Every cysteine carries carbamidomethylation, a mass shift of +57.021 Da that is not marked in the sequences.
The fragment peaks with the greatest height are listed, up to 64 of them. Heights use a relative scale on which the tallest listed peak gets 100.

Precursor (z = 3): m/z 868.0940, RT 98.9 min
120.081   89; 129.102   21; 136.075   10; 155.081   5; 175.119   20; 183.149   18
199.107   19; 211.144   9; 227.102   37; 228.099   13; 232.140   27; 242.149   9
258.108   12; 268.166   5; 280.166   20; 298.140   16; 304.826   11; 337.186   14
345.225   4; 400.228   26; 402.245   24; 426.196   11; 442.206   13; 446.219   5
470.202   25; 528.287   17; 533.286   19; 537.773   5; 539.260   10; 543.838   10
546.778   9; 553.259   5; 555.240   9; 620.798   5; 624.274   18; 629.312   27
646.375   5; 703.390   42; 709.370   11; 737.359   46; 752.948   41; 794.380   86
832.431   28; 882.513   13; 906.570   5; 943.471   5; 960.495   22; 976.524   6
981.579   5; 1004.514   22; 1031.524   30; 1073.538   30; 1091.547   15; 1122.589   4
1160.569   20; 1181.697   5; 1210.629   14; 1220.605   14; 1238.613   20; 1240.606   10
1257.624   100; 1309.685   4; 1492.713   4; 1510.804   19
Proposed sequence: [Acetyl]-QFGMAPGIGPISFPEAQEGLMGIGR
Assignment confidence: 90%
Competing matches: none
Modifications: acetylation on the N-terminus
Calculated monoisotopic mass: 2601.2720 Da
Precursor error: -4.5 ppm
Bond coverage: 12 of 24
Protein: Mitochondrial inner membrane m-AAA protease component paraplegin (SPG7, Q9UQ90)
Protein's organism: Homo sapiens
Stretches of unproven order: Q1-F13
Annotation:
- immonium F, 120.081
- internal PG, 155.081
- y1, 175.119
- internal PI-CO, 183.149
- internal PE-CO, 199.107
- internal PI, 211.144
- internal PE, 227.102
- y2, 232.140
- internal QE, 258.108
- internal PGI, 268.166
- internal PEA, 298.140
- y3, 345.225
- y4, 402.245
- internal PEAQ, 426.196
- y5, 533.286
- internal PEAQE, 555.240
- y12-NH3²⁺, 620.798
- y12²⁺, 629.312
- y6, 646.375
- y7, 703.390
- y14-H2O²⁺, 737.359
- y8, 832.431
- y9-NH3, 943.471
- y9, 960.495
- y20-H2O²⁺, 1004.514
- y10, 1031.524
- y11, 1160.569
- y12-NH3, 1240.606
- y12, 1257.624

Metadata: The sample was taken from Homo sapiens. Sample details: material: liver tissue; method: LC-MS/MS, Q Exactive HF. Proteins were cut into peptides with trypsin. Fragmentation used: HCD.